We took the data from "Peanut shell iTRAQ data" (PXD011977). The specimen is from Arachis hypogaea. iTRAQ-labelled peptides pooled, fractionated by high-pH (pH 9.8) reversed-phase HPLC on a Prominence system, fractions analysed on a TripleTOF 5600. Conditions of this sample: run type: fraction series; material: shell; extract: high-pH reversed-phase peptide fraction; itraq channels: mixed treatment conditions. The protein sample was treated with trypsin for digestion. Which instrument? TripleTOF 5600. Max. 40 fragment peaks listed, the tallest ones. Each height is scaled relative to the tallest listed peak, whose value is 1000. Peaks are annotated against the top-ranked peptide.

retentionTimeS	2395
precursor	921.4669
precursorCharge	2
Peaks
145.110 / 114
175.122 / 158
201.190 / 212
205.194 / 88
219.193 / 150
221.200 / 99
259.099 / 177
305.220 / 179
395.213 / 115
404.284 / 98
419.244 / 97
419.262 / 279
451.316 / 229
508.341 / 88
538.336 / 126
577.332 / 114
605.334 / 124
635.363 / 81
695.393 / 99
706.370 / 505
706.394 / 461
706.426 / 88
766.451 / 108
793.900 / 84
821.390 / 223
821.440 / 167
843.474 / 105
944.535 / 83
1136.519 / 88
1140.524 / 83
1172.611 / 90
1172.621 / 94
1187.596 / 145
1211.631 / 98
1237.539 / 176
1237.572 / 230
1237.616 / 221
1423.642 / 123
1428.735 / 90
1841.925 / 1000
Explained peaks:
y5 635.363
y6 +A 706.394
y10 1140.524
y11 +P 1237.572
y12 +W 1423.642
b1 +[iTRAQ8plex]-N 419.262
b2 +W 605.334
b7 1136.519
a2 577.332
Potential peptides:
1. [iTRAQ8plex]-NWPGFDN[Deamidated]ALAFER: leaning, 70%
2. other: doubtful, 30%
Measured neutral mass: 1840.919 Da